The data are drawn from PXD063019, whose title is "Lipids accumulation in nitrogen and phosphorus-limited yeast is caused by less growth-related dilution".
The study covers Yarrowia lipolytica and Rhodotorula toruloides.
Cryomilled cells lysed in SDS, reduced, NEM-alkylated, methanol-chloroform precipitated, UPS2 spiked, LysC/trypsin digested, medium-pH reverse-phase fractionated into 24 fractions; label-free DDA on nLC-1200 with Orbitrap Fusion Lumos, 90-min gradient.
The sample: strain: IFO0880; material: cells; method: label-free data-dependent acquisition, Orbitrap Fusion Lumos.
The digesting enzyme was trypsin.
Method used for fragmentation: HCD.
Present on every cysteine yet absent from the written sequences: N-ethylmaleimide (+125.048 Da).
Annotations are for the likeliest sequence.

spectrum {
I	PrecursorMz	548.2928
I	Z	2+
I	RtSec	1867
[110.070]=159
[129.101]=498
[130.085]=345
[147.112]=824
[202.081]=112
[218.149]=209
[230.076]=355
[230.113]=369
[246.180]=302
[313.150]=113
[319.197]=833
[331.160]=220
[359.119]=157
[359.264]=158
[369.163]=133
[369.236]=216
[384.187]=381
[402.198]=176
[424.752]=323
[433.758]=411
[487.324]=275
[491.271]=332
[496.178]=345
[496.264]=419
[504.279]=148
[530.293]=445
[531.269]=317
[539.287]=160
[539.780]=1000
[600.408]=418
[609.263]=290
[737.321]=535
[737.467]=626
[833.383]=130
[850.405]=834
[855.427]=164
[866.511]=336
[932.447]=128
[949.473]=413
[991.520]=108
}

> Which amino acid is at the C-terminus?
K, lysine.

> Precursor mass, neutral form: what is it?
1094.571 Da; that is (m/z − 1.00728) times 2.

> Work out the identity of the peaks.
110.070 (H immonium), 129.101 (y1-H2O), 130.085 (y1-NH3), 147.112 (y1), 202.081 (a2), 230.076 (b2), 246.180 (y2), 359.119 (b3), 359.264 (y3), 369.163 (b6^2+), 369.236 (y6^2+), 424.752 (y7-H2O^2+), 433.758 (y7^2+), 487.324 (y4), 491.271 (y8^2+), 496.178 (b4), 539.287 (prec-H2O^2+), 539.780 (prec-NH3^2+), 600.408 (y5), 609.263 (b5), 737.321 (b6), 737.467 (y6), 833.383 (b7-NH3), 850.405 (b7), 866.511 (y7), 932.447 (b8-NH3), 949.473 (b8)

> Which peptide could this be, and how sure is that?
NDEHIQLVK
Assignment confidence: 0.99
Alternative assignments: none in contention

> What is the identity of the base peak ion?
The ion observed at m/z 539.780 is prec-NH3^2+. It represents the whole peptide after loss of ammonia.

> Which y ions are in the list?
y1, y2, y3, y4, y5, y6, y7 and y8.

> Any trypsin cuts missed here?
It has none.

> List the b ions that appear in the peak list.
b2, b3, b4, b5, b6, b7 and b8.